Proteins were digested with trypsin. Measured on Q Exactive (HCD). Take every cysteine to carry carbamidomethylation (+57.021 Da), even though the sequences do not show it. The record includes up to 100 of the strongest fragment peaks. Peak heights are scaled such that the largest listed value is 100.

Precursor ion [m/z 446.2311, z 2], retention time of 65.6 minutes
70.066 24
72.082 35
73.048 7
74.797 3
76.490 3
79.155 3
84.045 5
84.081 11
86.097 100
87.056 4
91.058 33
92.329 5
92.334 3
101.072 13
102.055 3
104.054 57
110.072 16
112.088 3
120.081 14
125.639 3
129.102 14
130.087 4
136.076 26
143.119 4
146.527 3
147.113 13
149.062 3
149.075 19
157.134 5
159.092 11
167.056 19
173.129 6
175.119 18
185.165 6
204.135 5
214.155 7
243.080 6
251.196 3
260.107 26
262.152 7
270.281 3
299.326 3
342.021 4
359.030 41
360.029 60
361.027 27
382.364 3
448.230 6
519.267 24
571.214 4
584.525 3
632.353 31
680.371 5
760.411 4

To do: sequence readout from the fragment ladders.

The precursor appears at m/z 446.2311 with charge 2+; its neutral mass is 890.448 Da.

We read the y series from the C-terminus, starting from water plus a proton (19.018):
y1 175.119: +156.101 = R
y2 262.152: +87.033 = S
y3 448.230: +186.078 = W
y4 519.267: +71.037 = A
y5 632.353: +113.086 = L/I
y6 760.411: +128.058 = Q
Whole peptide (MH+) minus the last y ion: 131.04 = M

matched_peptide = MQIAWSR; calculated_mass = 890.443 Da. The mass differences alone cannot distinguish L from I.

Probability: 0.99
Peak labels: 84.05 is imm. Q-NH3; 86.10 is imm. L/I; 101.07 is imm. Q; 104.05 is imm. M; 112.09 is imm. R-NH3; 159.09 is imm. W; 175.12 is y1; 243.08 is b2-NH3; 260.11 is b2; 262.15 is y2; 448.23 is y3; 519.27 is y4; 632.35 is y5; 760.41 is y6